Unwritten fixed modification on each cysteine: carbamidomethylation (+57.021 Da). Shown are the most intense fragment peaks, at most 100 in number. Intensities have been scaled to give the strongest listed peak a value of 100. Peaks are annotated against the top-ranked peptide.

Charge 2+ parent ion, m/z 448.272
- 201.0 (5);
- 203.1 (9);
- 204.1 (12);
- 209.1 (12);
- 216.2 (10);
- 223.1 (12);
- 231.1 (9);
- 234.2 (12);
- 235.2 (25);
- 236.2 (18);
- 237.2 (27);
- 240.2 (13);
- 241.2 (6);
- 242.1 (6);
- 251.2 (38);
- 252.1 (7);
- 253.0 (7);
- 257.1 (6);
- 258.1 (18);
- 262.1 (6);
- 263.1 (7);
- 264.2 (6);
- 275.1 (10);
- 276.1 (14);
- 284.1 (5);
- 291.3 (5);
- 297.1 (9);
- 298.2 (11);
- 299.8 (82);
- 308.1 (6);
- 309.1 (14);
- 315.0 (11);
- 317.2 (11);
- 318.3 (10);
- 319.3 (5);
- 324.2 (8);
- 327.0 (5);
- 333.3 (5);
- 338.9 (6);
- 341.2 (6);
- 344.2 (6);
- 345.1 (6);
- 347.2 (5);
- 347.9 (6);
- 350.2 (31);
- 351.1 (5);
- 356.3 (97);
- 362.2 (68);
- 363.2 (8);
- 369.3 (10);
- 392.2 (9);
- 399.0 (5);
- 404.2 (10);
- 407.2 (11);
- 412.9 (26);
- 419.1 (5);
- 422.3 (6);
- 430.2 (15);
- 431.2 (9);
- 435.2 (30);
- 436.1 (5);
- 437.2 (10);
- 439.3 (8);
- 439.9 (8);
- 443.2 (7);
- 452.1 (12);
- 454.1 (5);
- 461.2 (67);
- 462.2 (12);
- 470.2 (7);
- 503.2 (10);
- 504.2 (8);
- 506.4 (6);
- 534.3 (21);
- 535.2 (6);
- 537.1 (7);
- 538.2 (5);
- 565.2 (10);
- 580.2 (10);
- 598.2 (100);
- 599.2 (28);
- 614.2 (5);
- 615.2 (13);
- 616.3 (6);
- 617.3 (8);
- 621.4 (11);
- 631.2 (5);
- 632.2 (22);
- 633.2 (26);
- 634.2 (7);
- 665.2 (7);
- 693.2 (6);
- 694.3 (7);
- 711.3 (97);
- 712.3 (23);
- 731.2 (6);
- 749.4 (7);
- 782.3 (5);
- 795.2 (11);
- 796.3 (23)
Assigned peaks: 275.1 -> y2 +QK; 362.2 -> y3 +S; 461.2 -> y4 +V; 231.1 -> y4²⁺; 598.2 -> y5 +H; 299.8 -> y5²⁺; 711.3 -> y6 +I; 356.3 -> y6²⁺; 412.9 -> y7²⁺ +I; 298.2 -> b3 +AII; 435.2 -> b4 +H; 534.3 -> b5 +V; 621.4 -> b6 +S; 749.4 -> b7 +Q; 257.1 -> y2-H2O; 344.2 -> y3-H2O; 345.1 -> y3-NH3; 443.2 -> y4-H2O; 580.2 -> y5-H2O; 694.3 -> y6-NH3; 439.3 -> prec-H2O²⁺; 363.2 -> y3 13C; 436.1 -> b4 13C; 462.2 -> y4 13C; 535.2 -> b5 13C; 599.2 -> y5 13C; 712.3 -> y6 13C
Proposed peptide: AIIHVSQK 99%
Share of listed intensity explained: 51% | Bond coverage: 7 of 7 | Order taken from the database: none

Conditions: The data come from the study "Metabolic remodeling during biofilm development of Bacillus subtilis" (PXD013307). organism=Bacillus subtilis subsp. subtilis NCIB 3610 = ATCC 6051 = DSM 10. Recorded for this sample: strain: NCIB 3610; material: pellicle biofilm cells; time: 32 h. Enzyme used for proteolysis: trypsin. Fragmentation | HCD. Fragment m/z values are accurate only to about 0.5.